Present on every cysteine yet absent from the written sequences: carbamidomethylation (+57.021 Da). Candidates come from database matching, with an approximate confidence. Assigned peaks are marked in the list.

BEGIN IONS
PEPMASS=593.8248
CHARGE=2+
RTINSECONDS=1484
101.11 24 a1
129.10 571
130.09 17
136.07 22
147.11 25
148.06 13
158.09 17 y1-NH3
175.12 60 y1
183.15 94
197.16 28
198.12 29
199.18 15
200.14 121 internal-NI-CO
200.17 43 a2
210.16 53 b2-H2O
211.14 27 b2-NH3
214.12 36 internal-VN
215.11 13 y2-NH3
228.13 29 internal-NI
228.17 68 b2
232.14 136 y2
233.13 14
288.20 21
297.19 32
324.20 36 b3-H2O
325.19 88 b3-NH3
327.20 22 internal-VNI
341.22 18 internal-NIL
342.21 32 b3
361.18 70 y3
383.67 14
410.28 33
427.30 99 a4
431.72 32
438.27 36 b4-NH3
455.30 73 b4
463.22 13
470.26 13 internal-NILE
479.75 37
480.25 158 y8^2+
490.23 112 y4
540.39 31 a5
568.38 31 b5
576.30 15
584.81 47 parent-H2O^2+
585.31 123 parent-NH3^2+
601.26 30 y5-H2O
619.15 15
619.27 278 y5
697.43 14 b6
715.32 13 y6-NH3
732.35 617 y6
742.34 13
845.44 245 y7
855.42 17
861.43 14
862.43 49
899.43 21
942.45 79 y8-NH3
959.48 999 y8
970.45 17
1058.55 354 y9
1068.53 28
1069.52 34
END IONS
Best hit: KVNILEEEGR (99%)
Mods: none | Elemental formula: C50H87N15O18 | Precursor error: -0.3 ppm | Explained intensity: 78% | Protein match: Zinc protease PQQL-like (KIW84_070554, A0A9D4VG01) | Measured neutral mass: 1185.635 Da | Order taken from the database: none

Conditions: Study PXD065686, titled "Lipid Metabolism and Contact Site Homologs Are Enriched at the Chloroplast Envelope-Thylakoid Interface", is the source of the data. The biological material was derived from Lathyrus oleraceus. Conditions of this sample: material: chloroplast membrane fraction; extract: sucrose gradient membrane fraction, in-gel tryptic digest. The digestion used trypsin. Analysis was carried out on Orbitrap Eclipse.